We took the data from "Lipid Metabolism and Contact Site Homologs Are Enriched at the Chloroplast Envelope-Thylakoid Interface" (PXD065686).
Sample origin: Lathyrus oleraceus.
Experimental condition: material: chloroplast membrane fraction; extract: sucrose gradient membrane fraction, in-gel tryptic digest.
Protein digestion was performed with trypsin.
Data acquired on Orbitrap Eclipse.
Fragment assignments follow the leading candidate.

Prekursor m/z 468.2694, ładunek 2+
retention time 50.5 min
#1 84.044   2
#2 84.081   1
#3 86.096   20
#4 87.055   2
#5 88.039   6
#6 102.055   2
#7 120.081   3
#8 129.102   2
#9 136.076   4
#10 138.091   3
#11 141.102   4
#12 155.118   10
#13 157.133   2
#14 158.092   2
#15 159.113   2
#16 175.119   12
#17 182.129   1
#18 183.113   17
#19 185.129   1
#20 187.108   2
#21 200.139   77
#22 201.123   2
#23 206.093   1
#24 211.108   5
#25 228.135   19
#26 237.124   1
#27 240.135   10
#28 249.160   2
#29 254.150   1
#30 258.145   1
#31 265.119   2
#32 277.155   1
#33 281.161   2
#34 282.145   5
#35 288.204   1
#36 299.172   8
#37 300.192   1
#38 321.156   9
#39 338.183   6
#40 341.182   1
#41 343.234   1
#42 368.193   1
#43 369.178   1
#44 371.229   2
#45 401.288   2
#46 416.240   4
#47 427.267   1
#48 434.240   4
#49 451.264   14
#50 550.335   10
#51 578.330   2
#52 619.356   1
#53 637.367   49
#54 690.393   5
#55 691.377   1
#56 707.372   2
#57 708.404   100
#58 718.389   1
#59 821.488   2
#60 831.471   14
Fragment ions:
175.12 y1 +R
338.18 y2 +Y
451.26 y3 +I
550.34 y4 +V
637.37 y5 +S
708.40 y6 +A
821.49 y7 +L
228.14 b2 +NL
299.17 b3 +A
158.09 y1-NH3
321.16 y2-NH3
434.24 y3-NH3
619.36 y5-H2O
690.39 y6-H2O
691.38 y6-NH3
211.11 b2-NH3
281.16 b3-H2O
282.15 b3-NH3
368.19 b4-H2O
369.18 b4-NH3
87.06 a1
200.14 a2
157.13 int LA-CO
159.11 int SV-CO
185.13 int LA
187.11 int SV
240.14 int ASV-H2O
249.16 int IY-CO
258.15 int ASV
277.16 int IY
300.19 int SVI
371.23 int LASV
86.10 L/I immonium
136.08 Y immonium
Top candidate: NLASVIYR (confidence 0.99)
Mods: none
Chemical formula: C42H70N12O12
Monoisotopic mass: 934.5236 Da
Error: +0.7 ppm
Share of listed intensity explained: 81%
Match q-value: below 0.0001
Protein: Protein hhl1 (KIW84_052824, A0A9D4WT78)
Position in protein: 130-137
Protein's organism: Pisum sativum
Order not fixed by the main ion series: none